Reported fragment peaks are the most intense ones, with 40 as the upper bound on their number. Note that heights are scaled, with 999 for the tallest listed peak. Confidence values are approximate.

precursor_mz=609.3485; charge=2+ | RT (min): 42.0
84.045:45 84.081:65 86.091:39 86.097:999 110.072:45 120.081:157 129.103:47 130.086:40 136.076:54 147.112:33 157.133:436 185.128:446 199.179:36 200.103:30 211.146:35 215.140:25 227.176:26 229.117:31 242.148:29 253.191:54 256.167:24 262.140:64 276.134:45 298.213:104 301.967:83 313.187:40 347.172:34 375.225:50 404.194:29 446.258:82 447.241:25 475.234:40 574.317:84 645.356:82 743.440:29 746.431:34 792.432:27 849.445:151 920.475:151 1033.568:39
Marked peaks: 86.097: immonium L/I, 185.128: b2, 157.133: a2, 120.081: immonium F, 849.445: y9, 920.475: y10, 298.213: b3, 574.317: y6, 645.356: y7, 446.258: y4, 84.081: immonium K-NH3, 262.140: y2, 375.225: y3, 129.103: y1-H2O, 276.134: internal AGF, 130.086: y1-NH3, 313.187: internal GAAL, 1033.568: y11, 199.179: internal LL-CO, 347.172: internal AGFA, 147.112: y1, 229.117: internal LD, 200.103: internal AGA, 242.148: internal LAG, 792.432: y8, 227.176: internal LL, 256.167: internal AAL
Top hit: ALLAGFAGAALDK
Assignment confidence: 99%
Elemental formula: C56H92N14O16
Matched intensity: 86%
Cleavages seen: 10 of 12
Precursor neutral mass: 1216.682 Da

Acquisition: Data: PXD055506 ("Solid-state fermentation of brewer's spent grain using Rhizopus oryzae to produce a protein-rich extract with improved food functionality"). Species listed for the study: Hordeum vulgare and Rhizopus arrhizus. Conditions of this sample: treatment: solid-state fermentation with Rhizopus oryzae. The digestion used trypsin. Fragmentation was carried out by HCD, with Q Exactive HF as the instrument.